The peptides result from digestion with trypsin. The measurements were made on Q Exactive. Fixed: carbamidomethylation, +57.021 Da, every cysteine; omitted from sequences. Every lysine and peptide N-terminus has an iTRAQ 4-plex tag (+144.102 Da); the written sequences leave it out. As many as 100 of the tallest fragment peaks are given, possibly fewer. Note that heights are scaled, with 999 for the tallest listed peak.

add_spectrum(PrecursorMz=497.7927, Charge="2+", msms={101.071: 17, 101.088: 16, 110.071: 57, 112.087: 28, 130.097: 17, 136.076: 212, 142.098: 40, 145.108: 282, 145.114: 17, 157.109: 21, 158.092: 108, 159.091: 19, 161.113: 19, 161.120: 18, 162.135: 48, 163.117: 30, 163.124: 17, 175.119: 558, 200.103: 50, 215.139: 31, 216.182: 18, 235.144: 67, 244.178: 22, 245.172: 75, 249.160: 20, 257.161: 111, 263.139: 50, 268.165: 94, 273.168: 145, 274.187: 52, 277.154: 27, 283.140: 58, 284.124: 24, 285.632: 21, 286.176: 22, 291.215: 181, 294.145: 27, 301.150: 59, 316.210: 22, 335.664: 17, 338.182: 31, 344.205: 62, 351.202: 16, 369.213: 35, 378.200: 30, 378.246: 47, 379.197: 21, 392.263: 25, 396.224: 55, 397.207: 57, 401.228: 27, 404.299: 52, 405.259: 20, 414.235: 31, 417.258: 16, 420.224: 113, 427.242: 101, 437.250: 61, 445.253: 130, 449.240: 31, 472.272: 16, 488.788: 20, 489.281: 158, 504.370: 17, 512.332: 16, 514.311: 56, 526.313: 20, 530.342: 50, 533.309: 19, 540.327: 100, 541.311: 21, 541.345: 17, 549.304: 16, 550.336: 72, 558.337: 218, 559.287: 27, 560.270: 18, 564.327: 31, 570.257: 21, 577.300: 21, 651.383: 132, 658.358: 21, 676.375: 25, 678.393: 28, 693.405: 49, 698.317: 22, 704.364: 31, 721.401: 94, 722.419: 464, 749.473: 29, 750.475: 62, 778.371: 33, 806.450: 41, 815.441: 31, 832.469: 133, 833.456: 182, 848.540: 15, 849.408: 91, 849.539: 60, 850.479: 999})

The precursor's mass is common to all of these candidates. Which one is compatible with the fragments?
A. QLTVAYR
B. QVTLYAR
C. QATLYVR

QATLYVR, candidate C. Matched b and y ions per candidate: 4 for A, 3 for B and 11 for C.

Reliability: confident, 99%
Identified fragments:
y1 +R	175.119
y2 +V	274.187
y3 +Y	437.250
y4 +L	550.336
y5 +T	651.383
y6 +A	722.419
b1 +Q	273.168
b2 +A	344.205
b3 +T	445.253
b4 +L	558.337
b5 +Y	721.401
y1-H2O	157.109
y1-NH3	158.092
y2-NH3	257.161
y3-NH3	420.224
y4-NH3	533.309
b3-H2O	427.242
b4-H2O	540.327
b4-NH3	541.311
a1	245.172
a2	316.210
a3	417.258
a4	530.342
a5	693.405
parent-H2O^2+	488.788
parent-NH3^2+	489.281
int(TL)	215.139
int(YV-CO)	235.144
int(LY-CO)	249.160
int(YV)	263.139
int(ATL-H2O)	268.165
int(LY)	277.154
int(ATL)	286.176
int(TLY)	378.200
int(ATLY)	449.240
Imm-Q	101.071
Imm-R-NH3	112.087
Imm-Y	136.076
intact tag	145.108